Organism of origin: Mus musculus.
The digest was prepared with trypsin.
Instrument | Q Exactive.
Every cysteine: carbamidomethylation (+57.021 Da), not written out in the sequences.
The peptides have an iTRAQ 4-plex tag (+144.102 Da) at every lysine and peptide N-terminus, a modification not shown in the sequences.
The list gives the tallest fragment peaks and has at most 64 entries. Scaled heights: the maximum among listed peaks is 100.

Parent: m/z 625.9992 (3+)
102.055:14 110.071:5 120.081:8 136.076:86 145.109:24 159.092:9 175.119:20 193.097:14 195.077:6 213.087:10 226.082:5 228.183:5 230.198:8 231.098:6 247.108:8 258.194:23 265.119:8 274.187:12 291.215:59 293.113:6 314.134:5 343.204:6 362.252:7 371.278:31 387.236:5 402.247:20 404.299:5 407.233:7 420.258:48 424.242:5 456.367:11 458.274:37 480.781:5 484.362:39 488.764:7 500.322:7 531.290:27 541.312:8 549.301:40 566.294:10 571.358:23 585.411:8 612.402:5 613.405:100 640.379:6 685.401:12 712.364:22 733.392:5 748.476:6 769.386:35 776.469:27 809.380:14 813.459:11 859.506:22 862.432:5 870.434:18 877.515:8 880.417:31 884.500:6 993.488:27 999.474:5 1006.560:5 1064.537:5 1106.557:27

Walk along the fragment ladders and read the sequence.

With m/z 625.9992 and charge 3+, the precursor has a neutral mass of 1874.976 Da.

Start at 19.018 (water plus a proton) and follow the y series from the C-terminus:
y1 291.215: +272.197 = K(+144.10)
y2 420.258: +129.043 = E
y3 549.301: +129.043 = E
y4 712.364: +163.063 = Y
y5 769.386: +57.022 = G
y6 870.434: +101.048 = T
y7 999.474: +129.040 = E
From the final y ion to the whole peptide (MH+): 876.51 = an unresolved gap

b ladder from the N-terminus, baseline proton = 1.007:
b1 258.194: +257.187 = L/I with the terminal +144.10
b2 371.278: +113.084 = L/I
b3 484.362: +113.084 = L/I
b4 613.405: +129.043 = E
b5 776.469: +163.064 = Y
b6 877.515: +101.046 = T
b7 1006.560: +129.045 = E

The peptide LLLEYTETGYEEK is the match, with a theoretical mass of 1874.976 Da. Note that the steps do not separate L from I.

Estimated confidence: confident
Ion assignments:
291.215	y(1) +K
420.258	y(2) +E
549.301	y(3) +E
712.364	y(4) +Y
769.386	y(5) +G
870.434	y(6) +T
999.474	y(7) +E
258.194	b(1) +L
371.278	b(2) +L
484.362	b(3) +L
613.405	b(4) +E
776.469	b(5) +Y
877.515	b(6) +T
1006.560	b(7) +E
274.187	y(1)-NH3
402.247	y(2)-H2O
531.290	y(3)-H2O
859.506	b(6)-H2O
230.198	a(1)
456.367	a(3)
585.411	a(4)
748.476	a(5)
213.087	internal TE-H2O
231.098	internal TE
247.108	internal YT-H2O
265.119	internal YT
293.113	internal EY
102.055	immonium E
136.076	immonium Y
145.109	whole tag